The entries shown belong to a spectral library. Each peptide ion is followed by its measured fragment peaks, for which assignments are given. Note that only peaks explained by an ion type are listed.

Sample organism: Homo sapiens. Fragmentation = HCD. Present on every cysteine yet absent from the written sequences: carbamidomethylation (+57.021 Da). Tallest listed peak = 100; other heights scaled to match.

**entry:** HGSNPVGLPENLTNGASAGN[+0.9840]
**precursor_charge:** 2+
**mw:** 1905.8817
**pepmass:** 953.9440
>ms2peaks
159.076 ... 4 [internal AS]
191.065 ... 10 [y2]
216.097 ... 4 [internal TN]
243.108 ... 4 [internal NGA]
262.103 ... 5 [y3]
330.139 ... 3 [internal NGAS]
341.144 ... 4 [internal PEN]
349.134 ... 8 [y4]
396.158 ... 13 [b4]
477.193 ... 4 [y6]
591.235 ... 5 [y7]
592.281 ... 28 [b6]
608.309 ... 4 [b12²⁺]
649.307 ... 8 [b7]
692.281 ... 4 [y8]
734.393 ... 17 [a8]
735.848 ... 3 [b15-NH3²⁺]
736.343 ... 3 [b15-NH3²⁺ 13C]
744.367 ... 30 [b15²⁺]
762.386 ... 100 [b8]
988.480 ... 5 [b10]
1102.525 ... 3 [b11]
1127.498 ... 4 [y12-H2O]
1145.500 ... 18 [y12]
1215.604 ... 21 [b12]
1316.644 ... 10 [b13]
ID confidence: near certain, 99%

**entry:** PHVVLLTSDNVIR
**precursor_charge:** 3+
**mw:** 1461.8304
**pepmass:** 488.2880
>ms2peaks
110.072 ... 10 [immonium H]
175.120 ... 49 [y1]
217.137 ... 36 [b4²⁺]
235.121 ... 47 [b2]
288.205 ... 14 [y2]
334.190 ... 26 [b3]
387.271 ... 11 [y3]
433.261 ... 51 [b4]
501.319 ... 55 [y4]
518.347 ... 11 [a5]
546.347 ... 100 [b5]
616.344 ... 48 [y5]
659.426 ... 36 [b6]
703.376 ... 90 [y6]
804.428 ... 57 [y7]
ID confidence: near certain, 99%